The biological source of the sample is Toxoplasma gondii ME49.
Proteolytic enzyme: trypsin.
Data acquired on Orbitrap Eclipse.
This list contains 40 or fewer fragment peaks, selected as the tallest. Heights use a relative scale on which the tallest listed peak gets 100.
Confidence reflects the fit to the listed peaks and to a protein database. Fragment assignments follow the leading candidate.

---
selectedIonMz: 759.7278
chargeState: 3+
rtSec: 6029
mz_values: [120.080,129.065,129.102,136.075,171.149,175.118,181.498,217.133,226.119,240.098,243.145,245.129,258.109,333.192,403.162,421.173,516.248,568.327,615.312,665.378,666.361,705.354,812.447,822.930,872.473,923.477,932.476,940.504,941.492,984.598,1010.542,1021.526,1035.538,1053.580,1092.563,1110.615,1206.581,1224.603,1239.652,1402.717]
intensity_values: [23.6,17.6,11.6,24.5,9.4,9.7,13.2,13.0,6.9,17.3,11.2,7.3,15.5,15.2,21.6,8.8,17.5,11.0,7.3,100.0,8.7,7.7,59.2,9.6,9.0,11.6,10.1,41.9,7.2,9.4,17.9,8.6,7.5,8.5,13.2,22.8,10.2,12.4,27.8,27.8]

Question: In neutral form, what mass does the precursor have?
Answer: 2276.162 Da; that is (m/z − 1.00728) times 3.

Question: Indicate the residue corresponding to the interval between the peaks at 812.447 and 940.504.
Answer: A difference of 128.057 is observed; it matches glutamine (Q), residue mass 128.059.

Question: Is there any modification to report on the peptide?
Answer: No, there is none to report.

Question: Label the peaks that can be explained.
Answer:
y1 +R	175.118
y4 +FVF	568.327
y5 +P	665.378
y5++	333.192
y6 +F	812.447
y7 +Q	940.504
y8 +I	1053.580
y9 +G	1110.615
y10 +E	1239.652
y11 +Y	1402.717
y13++ +NK	822.930
y14++ +V	872.473
y16++ +YL	1010.542
b2 +EQ	258.109
b3 +Y	421.173
b10	1224.603
y7-NH3	923.477
b2-H2O	240.098
b3-H2O	403.162
b4-H2O	516.248
b5-H2O	615.312
b10-H2O	1206.581
FP-CO internal	217.133
NK internal	243.145
FP internal	245.129
F immonium	120.080
Y immonium	136.075

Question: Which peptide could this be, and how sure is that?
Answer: EQYLVNKYEGIQFPFVFR - 0.99

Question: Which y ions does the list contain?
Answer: y1, y4, y5, y6, y7, y8, y9, y10, y11, y13, y14 and y16.

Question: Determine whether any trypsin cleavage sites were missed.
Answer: Missed cleavage count: 1; located after K7.

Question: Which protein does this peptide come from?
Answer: Transmembrane protein (TGME49_290030, A0A125YIW7), residues 179 to 196.

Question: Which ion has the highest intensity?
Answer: The ion y5 gives the peak at m/z 665.378; it corresponds to the last 5 residues (PFVFR), charge 1+.